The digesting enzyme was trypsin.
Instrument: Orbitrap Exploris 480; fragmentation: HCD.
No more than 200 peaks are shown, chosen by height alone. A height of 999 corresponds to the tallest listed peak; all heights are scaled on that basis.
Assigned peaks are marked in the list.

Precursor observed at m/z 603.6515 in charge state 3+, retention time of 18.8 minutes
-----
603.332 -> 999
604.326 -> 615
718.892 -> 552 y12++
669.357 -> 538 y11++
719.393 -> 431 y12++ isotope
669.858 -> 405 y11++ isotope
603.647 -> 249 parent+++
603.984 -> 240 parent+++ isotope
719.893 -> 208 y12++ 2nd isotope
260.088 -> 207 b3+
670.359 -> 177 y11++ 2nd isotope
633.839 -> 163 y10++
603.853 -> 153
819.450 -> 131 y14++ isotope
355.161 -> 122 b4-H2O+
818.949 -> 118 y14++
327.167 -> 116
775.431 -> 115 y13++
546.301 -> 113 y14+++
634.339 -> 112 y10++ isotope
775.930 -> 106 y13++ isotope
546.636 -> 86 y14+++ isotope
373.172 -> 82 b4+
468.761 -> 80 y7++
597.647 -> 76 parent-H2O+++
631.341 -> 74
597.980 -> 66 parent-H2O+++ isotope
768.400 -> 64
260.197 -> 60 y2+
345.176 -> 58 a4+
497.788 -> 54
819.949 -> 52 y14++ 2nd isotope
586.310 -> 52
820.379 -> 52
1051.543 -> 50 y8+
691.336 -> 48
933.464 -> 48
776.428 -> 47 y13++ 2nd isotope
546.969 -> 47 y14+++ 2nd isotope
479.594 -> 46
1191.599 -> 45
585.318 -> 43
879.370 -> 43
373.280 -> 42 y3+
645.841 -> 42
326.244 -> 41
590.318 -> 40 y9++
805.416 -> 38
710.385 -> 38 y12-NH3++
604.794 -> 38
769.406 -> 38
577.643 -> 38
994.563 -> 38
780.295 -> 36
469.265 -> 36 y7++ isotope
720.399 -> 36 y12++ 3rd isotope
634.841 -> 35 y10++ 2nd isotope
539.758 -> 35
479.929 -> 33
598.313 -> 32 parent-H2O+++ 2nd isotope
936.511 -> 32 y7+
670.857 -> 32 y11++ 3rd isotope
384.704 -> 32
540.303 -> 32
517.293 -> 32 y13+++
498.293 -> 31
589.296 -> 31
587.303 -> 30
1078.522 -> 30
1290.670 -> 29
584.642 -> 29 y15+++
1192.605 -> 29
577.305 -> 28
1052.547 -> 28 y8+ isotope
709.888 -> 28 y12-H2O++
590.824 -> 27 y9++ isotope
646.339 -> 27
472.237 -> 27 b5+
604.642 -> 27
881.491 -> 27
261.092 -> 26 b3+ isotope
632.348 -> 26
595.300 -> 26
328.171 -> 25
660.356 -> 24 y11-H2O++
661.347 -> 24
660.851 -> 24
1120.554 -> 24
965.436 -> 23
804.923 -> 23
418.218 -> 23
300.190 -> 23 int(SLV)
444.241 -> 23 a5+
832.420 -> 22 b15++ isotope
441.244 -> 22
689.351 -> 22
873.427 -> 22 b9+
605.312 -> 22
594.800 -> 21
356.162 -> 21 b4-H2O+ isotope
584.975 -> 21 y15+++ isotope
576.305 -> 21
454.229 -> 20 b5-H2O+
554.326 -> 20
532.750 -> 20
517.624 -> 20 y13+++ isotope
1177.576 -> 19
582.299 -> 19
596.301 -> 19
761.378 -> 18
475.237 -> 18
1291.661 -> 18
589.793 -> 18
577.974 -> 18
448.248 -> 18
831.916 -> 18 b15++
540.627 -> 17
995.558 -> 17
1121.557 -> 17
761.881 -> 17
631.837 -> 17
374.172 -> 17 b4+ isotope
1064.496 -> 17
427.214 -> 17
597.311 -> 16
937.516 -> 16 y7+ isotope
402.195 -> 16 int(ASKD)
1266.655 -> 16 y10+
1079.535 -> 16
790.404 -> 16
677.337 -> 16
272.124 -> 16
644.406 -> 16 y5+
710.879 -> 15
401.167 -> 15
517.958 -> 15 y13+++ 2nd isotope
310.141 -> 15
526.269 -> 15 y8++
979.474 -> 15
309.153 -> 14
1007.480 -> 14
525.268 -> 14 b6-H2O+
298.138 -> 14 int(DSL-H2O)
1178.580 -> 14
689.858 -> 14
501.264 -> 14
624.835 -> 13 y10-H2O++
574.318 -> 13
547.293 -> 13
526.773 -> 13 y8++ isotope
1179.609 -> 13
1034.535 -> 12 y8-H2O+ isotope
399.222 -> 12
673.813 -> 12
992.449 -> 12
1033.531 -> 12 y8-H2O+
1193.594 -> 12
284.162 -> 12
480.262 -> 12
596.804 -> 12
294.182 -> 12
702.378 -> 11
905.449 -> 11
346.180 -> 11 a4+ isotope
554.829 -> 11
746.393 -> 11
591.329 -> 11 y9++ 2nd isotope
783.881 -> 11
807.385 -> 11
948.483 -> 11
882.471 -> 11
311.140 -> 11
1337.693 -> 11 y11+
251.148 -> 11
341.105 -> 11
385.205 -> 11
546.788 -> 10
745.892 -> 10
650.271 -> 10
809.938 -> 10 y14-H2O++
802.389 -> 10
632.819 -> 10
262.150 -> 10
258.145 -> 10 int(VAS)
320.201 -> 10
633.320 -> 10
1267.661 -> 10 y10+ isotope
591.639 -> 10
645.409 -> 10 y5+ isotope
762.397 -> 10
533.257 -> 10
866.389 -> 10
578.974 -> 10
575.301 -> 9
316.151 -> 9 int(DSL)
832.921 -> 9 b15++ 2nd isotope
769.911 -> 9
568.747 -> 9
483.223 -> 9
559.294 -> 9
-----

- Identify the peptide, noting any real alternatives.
  GDSLVASKDYERDIIK 99%
Probable second peptide in the scan: NKDC[Carbamidomethyl]DFVLEDQSVSR [z=3] - 262.150 = y2+ | 448.248 = y4+ | 576.305 = y5+ | 691.336 = y6+ | 780.295 = b6+ | 820.379 = y7+ | 879.370 = b7+ | 933.464 = y8+ | 992.449 = b8+